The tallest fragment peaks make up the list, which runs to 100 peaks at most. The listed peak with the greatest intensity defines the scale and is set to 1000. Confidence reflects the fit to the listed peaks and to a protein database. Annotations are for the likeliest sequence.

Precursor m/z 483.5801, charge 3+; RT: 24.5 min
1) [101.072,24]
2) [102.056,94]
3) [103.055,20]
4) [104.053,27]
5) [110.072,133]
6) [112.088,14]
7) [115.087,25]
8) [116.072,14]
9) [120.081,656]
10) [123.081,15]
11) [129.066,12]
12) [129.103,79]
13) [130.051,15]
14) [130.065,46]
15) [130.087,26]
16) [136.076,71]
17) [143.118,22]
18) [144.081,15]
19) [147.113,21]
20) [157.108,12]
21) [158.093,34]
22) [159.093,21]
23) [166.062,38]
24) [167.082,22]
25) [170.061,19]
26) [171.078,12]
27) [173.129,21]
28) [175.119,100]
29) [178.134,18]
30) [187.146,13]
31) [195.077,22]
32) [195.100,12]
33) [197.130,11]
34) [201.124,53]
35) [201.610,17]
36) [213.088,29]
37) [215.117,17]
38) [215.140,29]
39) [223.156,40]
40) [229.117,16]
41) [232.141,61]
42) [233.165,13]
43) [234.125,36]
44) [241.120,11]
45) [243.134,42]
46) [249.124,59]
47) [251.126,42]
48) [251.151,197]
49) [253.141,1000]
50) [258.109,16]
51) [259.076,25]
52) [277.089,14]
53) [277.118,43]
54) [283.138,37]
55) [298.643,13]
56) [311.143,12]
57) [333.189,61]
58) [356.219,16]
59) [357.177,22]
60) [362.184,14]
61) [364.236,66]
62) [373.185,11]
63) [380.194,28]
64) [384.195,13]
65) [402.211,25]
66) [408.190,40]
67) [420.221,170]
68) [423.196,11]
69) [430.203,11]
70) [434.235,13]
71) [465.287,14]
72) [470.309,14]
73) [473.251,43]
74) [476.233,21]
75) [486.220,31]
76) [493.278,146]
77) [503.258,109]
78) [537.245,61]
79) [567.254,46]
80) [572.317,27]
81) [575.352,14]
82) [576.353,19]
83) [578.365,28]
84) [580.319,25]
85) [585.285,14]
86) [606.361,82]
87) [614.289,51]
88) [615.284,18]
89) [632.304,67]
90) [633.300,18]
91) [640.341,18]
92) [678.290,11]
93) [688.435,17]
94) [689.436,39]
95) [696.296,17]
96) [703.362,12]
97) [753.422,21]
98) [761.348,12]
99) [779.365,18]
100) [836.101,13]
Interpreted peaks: 175.119 is y1 +R, 232.141 is y2 +G, 333.189 is y3 +T, 420.221 is y4 +S, 567.254 is y5 +M(ox), 696.296 is y6 +E, 251.151 is b2 +LH, 364.236 is b3 +L, 493.278 is b4 +E, 606.361 is b5 +L, 157.108 is y1-18, 158.093 is y1-17, 215.117 is y2-17, 402.211 is y4-18, 201.610 is y4-18^2+, 503.258 is y5-64, 632.304 is y6-64, 678.290 is y6-18, 779.365 is y7-64, 223.156 is a2, 578.365 is a5, 356.219 is int(LEL), 362.184 is int(HLE-18), 380.194 is int(HLE), 102.056 is imm. E, 104.053 is imm. M, 110.072 is imm. H, 112.088 is imm. R-17, 120.081 is imm. F
Top candidate: LHLELFEM(ox)STGR, probability 99%
Chemical formula: C63H101N17O20S
Precursor error: +3.8 ppm
Intensity explained: 46%
Bond coverage: 10 of 11
Protein's organism: Nitrospira moscoviensis
Neutral mass: 1447.718 Da

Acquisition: Species: Nitrospira moscoviensis. Experimental condition: strain: M-1; genome: NZ_CP011801.1; material: cells; medium: NOB mineral salts medium with nitrite; setting: membrane bioreactor, steady state; extract: membrane protein fraction (DDM solubilised). Digestion was done with trypsin. These spectra were measured on Q Exactive.